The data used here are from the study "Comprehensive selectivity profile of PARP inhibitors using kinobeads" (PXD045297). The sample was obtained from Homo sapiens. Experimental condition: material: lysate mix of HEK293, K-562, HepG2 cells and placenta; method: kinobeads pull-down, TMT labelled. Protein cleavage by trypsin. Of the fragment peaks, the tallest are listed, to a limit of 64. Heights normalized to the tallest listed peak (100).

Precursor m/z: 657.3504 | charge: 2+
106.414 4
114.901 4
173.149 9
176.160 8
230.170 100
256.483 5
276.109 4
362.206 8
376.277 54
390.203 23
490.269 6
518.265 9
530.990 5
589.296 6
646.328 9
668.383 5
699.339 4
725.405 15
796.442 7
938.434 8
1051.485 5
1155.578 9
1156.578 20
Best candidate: (+229.16)-C(+57.02)QAGYEK(+229.16)
How sure: 99%
Modified residues: a TMT 6/10/11-plex tag on the N-terminus, carbamidomethylation on C1 and a TMT 6/10/11-plex tag on K7
Intensity explained: 76%
Bond coverage: 5 of 6
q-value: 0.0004
Protein match: Ephrin type-A receptor 2 (EPHA2, P29317)
Location: 262-268
Protein's organism: Homo sapiens
Stretches of unproven order: Y5-E6
Ion assignments:
106.414 4 none
114.901 4 none
173.149 9 none
176.160 8 none
230.170 100 cleaved tag
256.483 5 none
276.109 4 none
362.206 8 a1
376.277 54 y1
390.203 23 b1
490.269 6 a2
518.265 9 b2
530.990 5 none
589.296 6 b3
646.328 9 b4
668.383 5 y3
699.339 4 none
725.405 15 y4
796.442 7 y5
938.434 8 b6
1051.485 5 none
1155.578 9 none
1156.578 20 none